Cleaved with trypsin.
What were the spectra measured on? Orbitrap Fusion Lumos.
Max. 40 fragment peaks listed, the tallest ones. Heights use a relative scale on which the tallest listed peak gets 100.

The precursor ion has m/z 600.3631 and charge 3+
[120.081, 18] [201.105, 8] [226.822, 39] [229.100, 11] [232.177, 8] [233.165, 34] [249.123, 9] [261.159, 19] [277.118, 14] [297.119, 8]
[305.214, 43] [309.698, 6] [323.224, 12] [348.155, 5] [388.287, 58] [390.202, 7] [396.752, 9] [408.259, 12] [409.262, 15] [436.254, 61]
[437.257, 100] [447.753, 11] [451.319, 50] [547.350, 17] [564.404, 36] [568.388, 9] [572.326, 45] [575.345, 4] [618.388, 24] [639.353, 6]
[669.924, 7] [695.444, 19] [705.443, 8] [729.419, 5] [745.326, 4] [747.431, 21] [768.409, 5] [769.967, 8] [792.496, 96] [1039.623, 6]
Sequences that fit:
* IFEANK[TMTpro]PMLK[TMTpro]	99%
Calculated mass: 1798.0672 Da
Mass error: +0.1 ppm
Intensity explained: 46%
Cleavages seen: 7 of 9
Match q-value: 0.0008
Measured neutral mass: 1798.067 Da
Residues whose order the peaks leave open: I1-F2, N5-K6
Matched peaks: [(451.32, "y1"), (564.40, "y2"), (695.44, "y3"), (792.50, "y4"), (396.75, "y4^2"), (669.92, "y6^2"), (705.44, "y7^2"), (769.97, "y8^2"), (261.16, "b2"), (390.20, "b3"), (233.17, "a2"), (348.16, "internal FEA"), (618.39, "internal ANK[TMTpro]"), (747.43, "internal EANK[TMTpro]"), (120.08, "immonium F"), (305.21, "intact tag")]